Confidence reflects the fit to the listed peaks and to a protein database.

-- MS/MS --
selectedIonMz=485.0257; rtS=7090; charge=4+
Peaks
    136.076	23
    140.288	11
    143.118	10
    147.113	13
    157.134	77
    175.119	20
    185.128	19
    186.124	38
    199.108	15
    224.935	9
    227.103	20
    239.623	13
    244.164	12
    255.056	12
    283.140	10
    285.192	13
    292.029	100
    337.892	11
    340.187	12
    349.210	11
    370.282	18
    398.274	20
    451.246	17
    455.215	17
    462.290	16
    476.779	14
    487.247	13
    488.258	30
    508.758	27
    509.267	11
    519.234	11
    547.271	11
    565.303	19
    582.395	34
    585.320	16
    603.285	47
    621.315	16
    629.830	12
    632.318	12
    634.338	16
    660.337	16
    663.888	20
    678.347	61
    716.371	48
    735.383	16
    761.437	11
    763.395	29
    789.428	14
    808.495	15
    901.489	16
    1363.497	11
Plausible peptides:
1. AIGKVIPEIDGKLDGGAQR, probability 0.99
Mass error: -0.2 ppm; Share of listed intensity explained: 55%; Bonds covered: 10 of 18; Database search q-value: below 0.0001; Neutral mass: 1936.074 Da; Order taken from the database: A1-I2, G3-I6, G11-K12, G15-Q18
Fragment ions: 157.13 is a2, 175.12 is y1, 185.13 is b2, 186.12 is int. GK, 199.11 is int. PE-CO, 227.10 is int. PE, 285.19 is int. GKV, 340.19 is int. IPE, 398.27 is int. IGKV, 451.25 is y9++, 455.22 is int. PEID, 488.26 is y5, 508.76 is y10++, 565.30 is y11++, 582.40 is b6, 603.29 is y6, 621.32 is y12-NH3++, 629.83 is y12++, 678.35 is y13++, 716.37 is y7, 808.50 is b8, 901.49 is y9

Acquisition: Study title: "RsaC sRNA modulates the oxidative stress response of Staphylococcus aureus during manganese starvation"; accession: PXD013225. The sample comes from Staphylococcus aureus. Recorded for this sample: material: cytoplasmic proteins; method: label-free nanoLC-MS/MS. Digested with trypsin.